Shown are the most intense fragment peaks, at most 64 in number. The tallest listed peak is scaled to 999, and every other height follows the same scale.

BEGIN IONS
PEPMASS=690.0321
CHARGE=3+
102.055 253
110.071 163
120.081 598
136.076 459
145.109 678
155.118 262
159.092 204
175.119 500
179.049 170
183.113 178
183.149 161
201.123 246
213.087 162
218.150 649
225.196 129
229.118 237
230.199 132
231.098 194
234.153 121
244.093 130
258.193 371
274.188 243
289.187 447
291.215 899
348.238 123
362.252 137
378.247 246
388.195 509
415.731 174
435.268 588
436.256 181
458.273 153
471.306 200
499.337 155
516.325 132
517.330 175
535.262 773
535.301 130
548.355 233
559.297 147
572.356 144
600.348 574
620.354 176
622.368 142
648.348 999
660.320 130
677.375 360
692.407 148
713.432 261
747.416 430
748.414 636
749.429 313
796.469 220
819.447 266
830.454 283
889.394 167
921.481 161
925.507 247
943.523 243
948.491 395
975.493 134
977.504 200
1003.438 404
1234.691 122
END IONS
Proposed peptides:
1) [iTRAQ4plex]-GADFLVTEVENGGSLGSK[iTRAQ4plex]: secure, 99%
Chemical formula: C84[13C]6H146N22[15N]2O31
Precursor mass error: +0.8 ppm
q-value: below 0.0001
From protein: Pyruvate kinase PKM (Pkm, P52480)
Protein positions: 189-206
Taxon: Mus musculus
Measured neutral mass: 2067.074 Da
Order not fixed by the main ion series: G1-D3, T7-E8, V9-N11, G13-S14
Ions assigned: {"y1": 291.215, "y2": 378.247, "y3": 435.268, "y4": 548.355, "y6": 692.407, "y7": 749.429, "b3": 388.195, "b4": 535.262, "b5": 648.348, "b6": 747.416, "b8": 977.504, "y1-NH3": 274.188, "y9-NH3": 975.493, "b7-H2O": 830.454, "a5": 620.354, "immonium E": 102.055, "immonium F": 120.081, "tag ion": 145.109}

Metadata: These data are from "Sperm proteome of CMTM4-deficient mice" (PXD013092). The sample was prepared from Mus musculus. The sample: material: sperm; itraq mix: Cmtm4 knockout and wild type. The protease used was trypsin. Measured on Q Exactive.